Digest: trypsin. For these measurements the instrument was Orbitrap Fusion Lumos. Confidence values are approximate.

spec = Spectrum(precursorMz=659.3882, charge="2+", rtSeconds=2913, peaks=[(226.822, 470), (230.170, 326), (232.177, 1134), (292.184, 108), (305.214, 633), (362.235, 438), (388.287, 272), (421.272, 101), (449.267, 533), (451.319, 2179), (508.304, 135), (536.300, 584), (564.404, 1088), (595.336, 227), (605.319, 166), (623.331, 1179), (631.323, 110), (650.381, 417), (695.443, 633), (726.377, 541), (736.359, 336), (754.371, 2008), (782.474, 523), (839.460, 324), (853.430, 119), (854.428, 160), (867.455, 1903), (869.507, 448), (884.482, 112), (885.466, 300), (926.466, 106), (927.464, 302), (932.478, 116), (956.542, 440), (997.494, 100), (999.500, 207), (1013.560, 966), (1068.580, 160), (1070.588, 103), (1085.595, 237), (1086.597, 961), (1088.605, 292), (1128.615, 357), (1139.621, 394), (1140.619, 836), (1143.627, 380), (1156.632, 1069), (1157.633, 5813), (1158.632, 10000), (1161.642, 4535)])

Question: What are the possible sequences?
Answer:
* [TMTpro]-GSSSMLK[TMTpro], 0.99

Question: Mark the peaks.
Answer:
- cleaved tag, 305.21
- b1, 362.24
- a2, 421.27
- b2, 449.27
- y1, 451.32
- a3, 508.30
- b3, 536.30
- y2, 564.40
- a4, 595.34
- b4-H2O, 605.32
- b4, 623.33
- prec-H2O²⁺, 650.38
- y3, 695.44
- a5, 726.38
- b5-H2O, 736.36
- b5, 754.37
- y4, 782.47
- a6, 839.46
- b6, 867.46
- y5, 869.51
- y6, 956.54

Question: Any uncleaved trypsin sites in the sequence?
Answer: None present.

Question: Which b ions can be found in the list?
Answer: b1, b2, b3, b4, b5 and b6.

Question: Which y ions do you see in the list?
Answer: y1, y2, y3, y4, y5 and y6.